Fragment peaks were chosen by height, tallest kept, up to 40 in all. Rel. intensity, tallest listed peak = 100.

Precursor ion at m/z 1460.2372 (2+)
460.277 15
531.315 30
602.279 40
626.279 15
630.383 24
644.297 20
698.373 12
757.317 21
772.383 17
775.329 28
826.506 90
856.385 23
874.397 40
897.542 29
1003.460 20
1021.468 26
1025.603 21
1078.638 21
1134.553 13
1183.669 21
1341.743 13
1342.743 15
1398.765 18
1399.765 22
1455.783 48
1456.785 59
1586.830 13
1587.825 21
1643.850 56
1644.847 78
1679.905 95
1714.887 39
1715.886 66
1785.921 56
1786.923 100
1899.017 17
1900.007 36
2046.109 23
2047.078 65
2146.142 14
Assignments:
y4: 460.277
y5 +A: 531.315
y6 +V: 630.383
y8 +PV: 826.506
y9 +A: 897.542
y11 +GA: 1025.603
y13 +GT: 1183.669
y15 +GT: 1341.743
y16 +G: 1398.765
y17 +G: 1455.783
y18 +M: 1586.830
y19 +G: 1643.850
y20 +A: 1714.887
y21 +A: 1785.921
y22 +I: 1899.017
b7: 644.297
b8 +M: 775.329
b9 +V: 874.397
b10 +F: 1021.468
b11 +I: 1134.553
b7-18: 626.279
b8-18: 757.317
b9-18: 856.385
b10-18: 1003.460
y15 M+1: 1342.743
y16 M+1: 1399.765
y17 M+1: 1456.785
y18 M+1: 1587.825
y19 M+1: 1644.847
y20 M+1: 1715.886
y21 M+1: 1786.923
y22 M+1: 1900.007
Possible sequences: {"TALDGADMVFIAAGMGGGTGTGAAPVVAEIAK": "99%"}
Molecular formula: C126H207N33O42S2
Precursor mass error: +2.8 ppm
Matched intensity: 79%
Backbone bonds with an ion: 18 of 31
Protein match: Cell division protein FtsZ (ftsZ, A0A6L9JQG4)
Taxon: Photorhabdus laumondii

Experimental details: Sample from Photorhabdus laumondii. Cleaved with trypsin. Instrument = Q Exactive.